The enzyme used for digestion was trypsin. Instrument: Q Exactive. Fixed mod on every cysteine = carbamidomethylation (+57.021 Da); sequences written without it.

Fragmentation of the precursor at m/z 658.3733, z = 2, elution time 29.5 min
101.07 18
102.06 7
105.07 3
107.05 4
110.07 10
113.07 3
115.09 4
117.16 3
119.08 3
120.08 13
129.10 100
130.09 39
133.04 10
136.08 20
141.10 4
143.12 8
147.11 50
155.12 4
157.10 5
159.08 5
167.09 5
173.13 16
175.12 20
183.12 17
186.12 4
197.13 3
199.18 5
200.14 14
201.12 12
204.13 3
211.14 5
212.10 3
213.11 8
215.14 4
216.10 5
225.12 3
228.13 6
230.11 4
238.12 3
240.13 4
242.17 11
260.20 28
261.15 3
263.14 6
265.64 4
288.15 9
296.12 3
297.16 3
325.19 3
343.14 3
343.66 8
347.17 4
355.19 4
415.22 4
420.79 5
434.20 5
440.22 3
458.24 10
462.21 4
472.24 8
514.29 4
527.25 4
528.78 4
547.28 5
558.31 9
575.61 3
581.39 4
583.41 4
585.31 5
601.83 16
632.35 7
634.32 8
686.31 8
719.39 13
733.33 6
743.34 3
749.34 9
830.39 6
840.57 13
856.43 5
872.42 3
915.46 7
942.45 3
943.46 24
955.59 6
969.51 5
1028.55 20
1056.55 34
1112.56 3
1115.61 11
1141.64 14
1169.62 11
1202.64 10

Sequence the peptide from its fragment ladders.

Neutral precursor mass: 1314.732 Da, from m/z 658.3733 at charge 2+.

y ions read from the C-terminal end; the starting point is water plus a proton (19.018):
y1 147.11: +128.09 = K
y2 260.20: +113.09 = L/I
y ion 583.41: +323.21 = an unresolved gap
y ion 840.57: +257.16 = a gap consistent with R + T
y ion 955.59: +115.02 = D
y ion 1115.61: +160.02 = C(+57.02)
y ion 1202.64: +87.03 = S
MH+ exceeds the last y ion by 113.10, corresponding to L/I

Start at 1.007 (a proton) and follow the b series from the N-terminus:
b2 201.12: +200.11 = a gap consistent with L/I + S, or T + V
b ion 733.33: +532.21 = an unresolved gap
b ion 830.39: +97.06 = P
b ion 943.46: +113.07 = L/I
b ion 1056.55: +113.09 = L/I
b ion 1169.62: +113.07 = L/I
Gap between the last b ion and the whole peptide (MH+, less water): 128.11 = K

The steps fix LSCD[257.16 Da]PLLLK, where a mass stands for residues that they leave open. Read L as L or I.

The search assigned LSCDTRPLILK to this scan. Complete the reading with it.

- TR: calculated 257.149, observed 257.16
The peptide's calculated mass is 1314.733 Da.

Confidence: 99%
Ion assignments: 129.10 y1-H2O | 130.09 y1-NH3 | 133.04 Imm-C(cam) | 147.11 y1 | 173.13 a2 | 201.12 b2 | 260.20 y2 | 343.14 b3-H2O | 420.79 y7^2 | 472.24 b8^2 | 528.78 b9^2 | 558.31 y9^2 | 583.41 y5 | 585.31 b10^2 | 601.83 y10^2 | 733.33 b6 | 830.39 b7 | 840.57 y7 | 915.46 a8 | 943.46 b8 | 955.59 y8 | 1028.55 a9 | 1056.55 b9 | 1115.61 y9 | 1141.64 a10 | 1169.62 b10 | 1202.64 y10